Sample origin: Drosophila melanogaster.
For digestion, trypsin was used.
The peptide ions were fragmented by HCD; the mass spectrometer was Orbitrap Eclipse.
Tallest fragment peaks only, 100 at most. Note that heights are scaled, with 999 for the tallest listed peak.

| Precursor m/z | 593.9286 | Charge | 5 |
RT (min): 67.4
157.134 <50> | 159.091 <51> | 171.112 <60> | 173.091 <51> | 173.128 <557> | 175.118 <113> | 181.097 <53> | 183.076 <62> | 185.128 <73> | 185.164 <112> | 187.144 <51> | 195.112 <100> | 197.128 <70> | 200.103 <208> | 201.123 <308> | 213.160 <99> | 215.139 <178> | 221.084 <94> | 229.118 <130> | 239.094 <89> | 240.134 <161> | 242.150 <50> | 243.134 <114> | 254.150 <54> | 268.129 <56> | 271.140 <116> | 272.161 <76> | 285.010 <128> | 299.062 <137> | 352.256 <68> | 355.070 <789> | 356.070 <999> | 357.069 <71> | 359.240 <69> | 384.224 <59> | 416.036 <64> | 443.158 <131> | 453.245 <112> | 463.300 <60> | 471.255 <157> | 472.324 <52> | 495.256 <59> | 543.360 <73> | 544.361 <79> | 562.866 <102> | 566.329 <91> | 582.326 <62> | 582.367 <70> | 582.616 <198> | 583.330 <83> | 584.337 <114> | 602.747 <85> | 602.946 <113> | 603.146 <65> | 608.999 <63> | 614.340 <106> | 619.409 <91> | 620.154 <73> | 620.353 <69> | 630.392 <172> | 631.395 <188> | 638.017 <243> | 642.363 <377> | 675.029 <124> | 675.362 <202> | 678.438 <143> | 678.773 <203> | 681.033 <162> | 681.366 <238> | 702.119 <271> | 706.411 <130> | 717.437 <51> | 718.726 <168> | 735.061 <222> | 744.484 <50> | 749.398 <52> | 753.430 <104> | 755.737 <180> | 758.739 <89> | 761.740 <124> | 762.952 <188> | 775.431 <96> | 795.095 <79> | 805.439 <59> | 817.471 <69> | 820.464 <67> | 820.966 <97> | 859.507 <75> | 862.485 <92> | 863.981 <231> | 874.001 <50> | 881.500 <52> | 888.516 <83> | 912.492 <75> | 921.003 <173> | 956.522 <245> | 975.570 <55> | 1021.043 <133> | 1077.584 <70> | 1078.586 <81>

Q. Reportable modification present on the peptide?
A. None.

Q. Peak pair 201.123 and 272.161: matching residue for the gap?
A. Here the gap is 71.038, a match for alanine (A) with its residue mass of 71.037.

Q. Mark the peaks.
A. y1 = 175.118; y10²⁺ = 642.363; y11²⁺ = 706.411; y12²⁺ = 762.952; y13²⁺ = 820.464; y14²⁺ = 863.981; y15²⁺ = 921.003; y15³⁺ = 614.340; y16²⁺ = 956.522; y16³⁺ = 638.017; y17²⁺ = 1021.043; y17³⁺ = 681.033; y18²⁺ = 1077.584; y18³⁺ = 718.726; y19³⁺ = 761.740; b2 = 201.123; b3 = 272.161; b5 = 471.255; b6 = 584.337; y15-NH3²⁺ = 912.492; b3-H2O = 254.150; b5-H2O = 453.245; b6-H2O = 566.329; a2 = 173.128; AQA internal = 271.140; IAQA internal = 384.224; y17³⁺ M+1 = 681.366; y13²⁺ M+1 = 820.966

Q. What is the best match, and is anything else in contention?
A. SIAQALVELEANSDLKPYLRDLHITR
Reliability: almost certain, 99%
Not ruled out: n/a

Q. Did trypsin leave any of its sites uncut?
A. The sequence shows 1: after R20.

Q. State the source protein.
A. Small ribosomal subunit protein eS7 (RpS7, Q9VA91), residues 21 to 46; it is shared, with other genes numbering 1.